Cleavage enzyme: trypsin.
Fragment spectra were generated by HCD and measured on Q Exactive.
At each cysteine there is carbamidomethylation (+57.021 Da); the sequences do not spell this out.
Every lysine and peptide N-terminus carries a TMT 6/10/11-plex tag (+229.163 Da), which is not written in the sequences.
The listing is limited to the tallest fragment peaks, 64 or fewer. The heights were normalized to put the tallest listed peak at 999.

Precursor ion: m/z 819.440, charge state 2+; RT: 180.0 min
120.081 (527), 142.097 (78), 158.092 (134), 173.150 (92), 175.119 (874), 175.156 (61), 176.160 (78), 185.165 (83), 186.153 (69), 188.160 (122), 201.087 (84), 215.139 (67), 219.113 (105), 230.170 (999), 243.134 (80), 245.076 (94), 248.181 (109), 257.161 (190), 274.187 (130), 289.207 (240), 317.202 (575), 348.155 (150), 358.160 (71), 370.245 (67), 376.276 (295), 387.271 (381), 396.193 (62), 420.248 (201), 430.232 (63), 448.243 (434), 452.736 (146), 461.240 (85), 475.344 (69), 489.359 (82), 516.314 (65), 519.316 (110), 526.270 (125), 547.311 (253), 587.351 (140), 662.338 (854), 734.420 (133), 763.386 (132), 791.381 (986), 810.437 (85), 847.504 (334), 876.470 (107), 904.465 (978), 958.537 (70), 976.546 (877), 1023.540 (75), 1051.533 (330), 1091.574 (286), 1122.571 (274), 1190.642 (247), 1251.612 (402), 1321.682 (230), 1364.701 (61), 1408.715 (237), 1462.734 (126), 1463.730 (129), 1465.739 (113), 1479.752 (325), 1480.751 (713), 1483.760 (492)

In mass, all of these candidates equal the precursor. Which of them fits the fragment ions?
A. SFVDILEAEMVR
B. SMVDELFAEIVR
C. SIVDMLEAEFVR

Candidate B, SMVDELFAEIVR. Match counts for b and y ions: 5 for A, 21 for B and 5 for C.

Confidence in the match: 0.99
Fragment assignments:
| m/z | ion |
|---|---|
| 175.119 | y1 |
| 274.187 | y2 |
| 387.271 | y3 |
| 516.314 | y4 |
| 587.351 | y5 |
| 734.420 | y6 |
| 847.504 | y7 |
| 976.546 | y8 |
| 1091.574 | y9 |
| 1190.642 | y10 |
| 1321.682 | y11 |
| 317.202 | b1 |
| 448.243 | b2 |
| 547.311 | b3 |
| 662.338 | b4 |
| 791.381 | b5 |
| 904.465 | b6 |
| 1051.533 | b7 |
| 1122.571 | b8 |
| 1251.612 | b9 |
| 1364.701 | b10 |
| 158.092 | y1-NH3 |
| 257.161 | y2-NH3 |
| 370.245 | y3-NH3 |
| 958.537 | y8-H2O |
| 430.232 | b2-H2O |
| 289.207 | a1 |
| 420.248 | a2 |
| 519.316 | a3 |
| 763.386 | a5 |
| 876.470 | a6 |
| 1023.540 | a7 |
| 810.437 | precursor-H2O^2+ |
| 201.087 | internal AE |
| 215.139 | internal EL-CO |
| 219.113 | internal FA |
| 243.134 | internal EL |
| 245.076 | internal DE |
| 348.155 | internal FAE |
| 358.160 | internal DEL |
| 461.240 | internal ELFA |
| 120.081 | Imm-F |
| 230.170 | intact tag |